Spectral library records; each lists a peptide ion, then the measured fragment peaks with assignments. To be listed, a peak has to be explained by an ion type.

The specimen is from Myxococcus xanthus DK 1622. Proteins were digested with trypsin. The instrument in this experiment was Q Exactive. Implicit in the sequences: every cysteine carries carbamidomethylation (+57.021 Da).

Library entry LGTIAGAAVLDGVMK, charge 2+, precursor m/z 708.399
104.054, 6 (immonium M);
129.102, 28 (y1-H2O);
143.118, 7 (a2);
147.113, 14 (y1);
157.134, 5 (internal-IA-CO);
159.077, 6 (internal-GT);
171.114, 21 (b2);
185.130, 21 (internal-IA);
187.144, 36 (internal-TI-CO);
197.129, 14 (internal-TI-H2O);
200.104, 6 (internal-AGA);
215.140, 7 (internal-TI);
242.150, 7 (internal-IAG);
244.167, 4 (a3);
254.149, 68 (b3-H2O);
271.143, 6 (internal-AGAA);
272.160, 75 (b3);
278.154, 15 (y2);
299.174, 16 (internal-GAAV);
343.198, 29 (internal-GTIA);
357.250, 13 (a4);
367.238, 19 (b4-H2O);
385.250, 5 (b4);
434.243, 45 (y4);
438.275, 8 (b5-H2O);
549.273, 16 (y5);
662.354, 27 (y6);
761.425, 23 (y7);
832.463, 39 (y8);
903.498, 19 (y9);
960.517, 86 (y10);
1031.554, 100 (y11);
1144.634, 13 (y12)
How sure: 99%